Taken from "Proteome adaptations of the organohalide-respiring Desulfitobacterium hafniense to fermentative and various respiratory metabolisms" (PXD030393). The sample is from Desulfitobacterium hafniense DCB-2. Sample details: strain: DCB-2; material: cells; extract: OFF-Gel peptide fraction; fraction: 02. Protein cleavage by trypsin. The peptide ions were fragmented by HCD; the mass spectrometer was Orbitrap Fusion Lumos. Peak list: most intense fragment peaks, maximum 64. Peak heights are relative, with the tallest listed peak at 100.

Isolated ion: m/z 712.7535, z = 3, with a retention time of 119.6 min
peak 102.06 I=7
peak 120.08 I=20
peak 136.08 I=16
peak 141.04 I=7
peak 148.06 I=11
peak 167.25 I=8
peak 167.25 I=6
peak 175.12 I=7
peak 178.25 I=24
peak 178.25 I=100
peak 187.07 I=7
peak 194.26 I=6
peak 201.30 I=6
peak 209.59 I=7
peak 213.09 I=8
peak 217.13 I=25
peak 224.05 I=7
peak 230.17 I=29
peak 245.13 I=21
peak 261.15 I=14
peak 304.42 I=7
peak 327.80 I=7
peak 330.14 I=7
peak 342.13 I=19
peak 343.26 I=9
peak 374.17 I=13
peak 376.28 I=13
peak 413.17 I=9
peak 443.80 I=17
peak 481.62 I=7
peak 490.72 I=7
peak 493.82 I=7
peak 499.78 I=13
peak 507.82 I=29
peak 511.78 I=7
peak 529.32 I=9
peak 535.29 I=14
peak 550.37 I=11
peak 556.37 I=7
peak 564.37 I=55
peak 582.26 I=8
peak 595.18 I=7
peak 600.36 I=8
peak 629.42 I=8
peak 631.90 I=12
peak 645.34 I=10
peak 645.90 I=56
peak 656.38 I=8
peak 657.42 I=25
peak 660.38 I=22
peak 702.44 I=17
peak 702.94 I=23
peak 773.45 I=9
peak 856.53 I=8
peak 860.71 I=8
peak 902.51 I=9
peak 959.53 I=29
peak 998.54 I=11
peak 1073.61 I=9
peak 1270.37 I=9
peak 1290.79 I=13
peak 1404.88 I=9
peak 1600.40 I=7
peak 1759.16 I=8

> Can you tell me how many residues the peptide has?
Number of residues: 14.

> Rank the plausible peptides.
{"(tmt)-K(tmt)IGEQIYIVPFELE": "almost certain, 99%"}

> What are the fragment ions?
b7²⁺	645.90
b6²⁺	564.37
b5²⁺	507.82
cleaved tag	230.17
b8²⁺ 13C	702.94
immonium F	120.08
b8²⁺	702.44
b4²⁺	443.80
immonium Y	136.08
y2	261.15
b7	1290.79
internal-PFE	374.17
y1	148.06
immonium E	102.06

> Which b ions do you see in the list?
b4, b5, b6, b7 and b8.